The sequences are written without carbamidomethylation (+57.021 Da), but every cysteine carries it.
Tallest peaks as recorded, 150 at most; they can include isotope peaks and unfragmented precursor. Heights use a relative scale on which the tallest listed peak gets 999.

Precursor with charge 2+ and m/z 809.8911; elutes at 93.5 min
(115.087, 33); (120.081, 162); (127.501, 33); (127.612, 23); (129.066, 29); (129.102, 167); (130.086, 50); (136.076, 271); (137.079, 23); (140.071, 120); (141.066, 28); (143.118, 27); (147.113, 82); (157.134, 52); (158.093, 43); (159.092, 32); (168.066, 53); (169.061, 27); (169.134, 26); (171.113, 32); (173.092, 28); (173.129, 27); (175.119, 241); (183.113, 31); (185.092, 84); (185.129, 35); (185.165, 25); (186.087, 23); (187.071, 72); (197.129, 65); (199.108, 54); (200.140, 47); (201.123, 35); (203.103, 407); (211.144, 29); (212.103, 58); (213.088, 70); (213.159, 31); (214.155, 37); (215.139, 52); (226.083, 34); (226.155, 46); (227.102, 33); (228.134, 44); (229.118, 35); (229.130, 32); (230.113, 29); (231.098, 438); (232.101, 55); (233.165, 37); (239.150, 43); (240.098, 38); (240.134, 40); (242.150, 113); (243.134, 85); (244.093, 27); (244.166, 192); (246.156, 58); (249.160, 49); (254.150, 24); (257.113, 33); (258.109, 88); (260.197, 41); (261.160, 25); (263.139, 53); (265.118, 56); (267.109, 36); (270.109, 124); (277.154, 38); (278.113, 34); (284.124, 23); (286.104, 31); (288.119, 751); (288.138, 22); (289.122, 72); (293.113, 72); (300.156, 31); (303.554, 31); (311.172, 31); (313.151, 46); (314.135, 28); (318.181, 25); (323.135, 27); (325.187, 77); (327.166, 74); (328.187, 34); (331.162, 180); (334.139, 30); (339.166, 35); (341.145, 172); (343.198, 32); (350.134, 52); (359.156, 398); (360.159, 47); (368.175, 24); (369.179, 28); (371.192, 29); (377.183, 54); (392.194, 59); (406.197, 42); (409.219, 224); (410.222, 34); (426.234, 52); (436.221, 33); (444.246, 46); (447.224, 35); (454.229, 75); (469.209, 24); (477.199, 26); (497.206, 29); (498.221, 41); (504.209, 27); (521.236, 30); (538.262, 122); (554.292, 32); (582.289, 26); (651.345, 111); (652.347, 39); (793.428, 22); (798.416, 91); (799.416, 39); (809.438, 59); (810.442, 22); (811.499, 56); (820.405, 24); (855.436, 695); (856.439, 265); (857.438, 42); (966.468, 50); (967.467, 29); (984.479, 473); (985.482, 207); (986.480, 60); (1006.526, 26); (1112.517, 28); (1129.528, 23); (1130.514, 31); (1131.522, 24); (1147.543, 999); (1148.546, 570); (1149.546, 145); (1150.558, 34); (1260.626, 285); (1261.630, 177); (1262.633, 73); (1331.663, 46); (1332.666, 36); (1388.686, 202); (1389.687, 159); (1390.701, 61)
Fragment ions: 175.119 = y1 +R | 246.156 = y2 +A | 409.219 = y3 +Y | 538.262 = y4 +E | 651.345 = y5 +L | 798.416 = y6 +F | 855.436 = y7 +G | 984.479 = y8 +E | 1147.543 = y9 +Y | 1260.626 = y10 +I | 1331.663 = y11 +A | 1388.686 = y12 +G | 231.098 = b2 +TE | 288.119 = b3 +G | 359.156 = b4 +A | 158.093 = y1-NH3 | 229.130 = y2-NH3 | 392.194 = y3-NH3 | 521.236 = y4-NH3 | 966.468 = y8-H2O | 1129.528 = y9-H2O | 1130.514 = y9-NH3 | 213.088 = b2-H2O | 270.109 = b3-H2O | 341.145 = b4-H2O | 454.229 = b5-H2O | 203.103 = a2 | 331.162 = a4 | 129.066 = int GA | 157.134 = int AI-CO | 169.061 = int EG-H2O | 185.129 = int AI | 187.071 = int EG | 215.139 = int LE-CO | 233.165 = int FL-CO | 240.098 = int EGA-H2O | 242.150 = int GAI | 243.134 = int LE | 249.160 = int IY-CO | 258.109 = int EGA | 261.160 = int FL | 265.118 = int YE-CO | 277.154 = int IY | 293.113 = int YE | 318.181 = int GFL | 334.139 = int EGF | 350.134 = int YEG | 371.192 = int EGAI | 406.197 = int IYE | 447.224 = int EGFL | 497.206 = int YEGF | 120.081 = immonium F | 136.076 = immonium Y | 137.079 = immonium Y 13C | 232.101 = b2 13C | 289.122 = b3 13C | 360.159 = b4 13C | 410.222 = y3 13C | 652.347 = y5 13C | 799.416 = y6 13C | 856.439 = y7 13C | 857.438 = y7 13C2 | 967.467 = y8-H2O 13C | 985.482 = y8 13C | 986.480 = y8 13C2 | 1131.522 = y9-NH3 13C | 1148.546 = y9 13C | 1149.546 = y9 13C2 | 1150.558 = y9 13C3 | 1261.630 = y10 13C | 1262.633 = y10 13C2 | 1332.666 = y11 13C | 1389.687 = y12 13C | 1390.701 = y12 13C2
Candidate: TEGAIYEGFLEYAR
Match confidence: 99%
Modified residues: none | Formula: C74H107N17O24 | Precursor error: +0.1 ppm | Backbone bonds with an ion: 12 of 13 | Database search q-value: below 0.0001 | Neutral mass: 1617.768 Da

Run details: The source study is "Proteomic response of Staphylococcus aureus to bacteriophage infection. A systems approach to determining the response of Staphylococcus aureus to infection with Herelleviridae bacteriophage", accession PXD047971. Material from Staphylococcus aureus was analysed. Recorded for this sample: strain: SA191REV (sequence type 239); material: cells; medium: LB. The enzyme used for digestion was trypsin. Run on Q Exactive HF.